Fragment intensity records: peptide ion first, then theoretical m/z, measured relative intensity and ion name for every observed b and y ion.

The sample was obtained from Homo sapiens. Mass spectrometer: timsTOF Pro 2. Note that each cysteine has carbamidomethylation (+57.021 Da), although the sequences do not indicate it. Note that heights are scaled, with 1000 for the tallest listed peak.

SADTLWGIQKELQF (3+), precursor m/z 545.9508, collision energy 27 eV
274.103:580 b3 / 375.151:713 b4 / 453.258:522 y7²⁺ / 488.235:503 b5 / 550.790:809 b10²⁺ / 574.809:771 y9²⁺ / 615.312:1000 b11²⁺ / 664.366:567 y5
731.336:720 b7 / 792.425:420 y6 / 905.509:369 y7 / 962.531:592 y8 / 972.479:325 b9 / 1148.610:198 y9 / 1229.616:439 b11 / 1342.700:471 b12

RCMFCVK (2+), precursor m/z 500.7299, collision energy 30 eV
246.181:282 y2 / 317.139:230 b2 / 406.212:285 y3 / 448.180:412 b3 / 595.248:952 b4 / 684.321:31 y5 / 755.279:1000 b5 / 844.351:113 y6
854.347:175 b6

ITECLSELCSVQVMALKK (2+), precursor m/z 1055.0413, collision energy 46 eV
275.208:1000 y2 / 344.182:717 b3 / 459.329:825 y4 / 504.212:917 b4 / 617.296:825 b5 / 704.328:458 b6 / 817.496:450 y7 / 833.371:750 b7
916.565:733 y8 / 946.455:842 b8 / 1003.597:300 y9 / 1163.628:717 y10 / 1276.712:808 y11 / 1405.754:400 y12 / 1492.786:233 y13

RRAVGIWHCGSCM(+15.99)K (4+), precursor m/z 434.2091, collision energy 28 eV
270.672:376 b5²⁺ / 327.214:951 b6²⁺ / 384.247:624 b3 / 420.254:876 b7²⁺ / 454.179:358 y3 / 488.783:1000 b8²⁺ / 541.211:191 y4 / 597.309:549 b10²⁺
598.232:605 y5 / 640.825:815 b11²⁺ / 653.421:519 b6 / 758.263:235 y6 / 839.500:315 b7 / 895.322:512 y7 / 1081.401:395 y8